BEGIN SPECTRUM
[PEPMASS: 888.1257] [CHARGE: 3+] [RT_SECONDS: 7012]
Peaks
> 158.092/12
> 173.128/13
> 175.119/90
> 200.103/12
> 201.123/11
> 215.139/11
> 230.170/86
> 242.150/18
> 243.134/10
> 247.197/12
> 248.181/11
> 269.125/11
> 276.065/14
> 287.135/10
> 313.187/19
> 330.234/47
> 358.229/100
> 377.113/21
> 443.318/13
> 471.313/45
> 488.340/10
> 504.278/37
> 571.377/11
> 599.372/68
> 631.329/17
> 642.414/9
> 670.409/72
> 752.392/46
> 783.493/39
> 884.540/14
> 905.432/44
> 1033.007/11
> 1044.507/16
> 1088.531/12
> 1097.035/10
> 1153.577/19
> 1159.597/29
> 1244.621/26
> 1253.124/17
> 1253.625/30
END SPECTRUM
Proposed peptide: [TMT6plex]-QLQALTC[Carbamidomethyl]DLESLRGTNESLER
Est. probability: 0.99
Mods: a TMT 6/10/11-plex tag on the N-terminus and carbamidomethylation on C7; Monoisotopic mass: 2661.3595 Da; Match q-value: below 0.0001; Organism: Mus musculus; Measured neutral mass: 2661.355 Da; Stretches of unproven order: C7-D8, L9-E10, S11-R13, G14-E17, S18-E20
Ions assigned:
* 358.23 = b1
* 175.12 = y1
* 230.17 = cleaved tag
* 670.41 = b4
* 599.37 = b3
* 330.23 = a1
* 752.39 = y13++
* 471.31 = b2
* 905.43 = y8
* 783.49 = b5
* 504.28 = y4
* 1159.60 = b8
* 1244.62 = b20++
* 377.11 = int. TC[Carbamidomethyl]D
* 313.19 = int. LQA
* 242.15 = int. LQ
* 631.33 = y11++
* 1044.51 = y9-NH3
* 884.54 = b6
* 276.07 = int. C[Carbamidomethyl]D
* 443.32 = a2
* 173.13 = int. SL-CO
* 158.09 = y1-NH3
* 200.10 = int. QA
* 571.38 = a3
* 201.12 = int. SL
* 215.14 = int. LT
* 243.13 = int. LE
* 287.14 = y2-NH3
* 642.41 = a4

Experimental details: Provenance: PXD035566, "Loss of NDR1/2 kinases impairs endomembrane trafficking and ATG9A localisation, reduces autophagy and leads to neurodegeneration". Sample source (organism): Mus musculus. Sample details: strain: C57BL/6J background; material: hippocampus; time: postnatal day 20; extract: total proteome (phospho-enrichment flow-through), high-pH reversed-phase fraction; tmt mix: 5 control and 5 Ndr1/2 double knockout hippocampi; fraction: high-pH fraction 4. Digestion of the proteins employed trypsin. Spectra were acquired by HCD fragmentation; the instrument was Orbitrap Eclipse.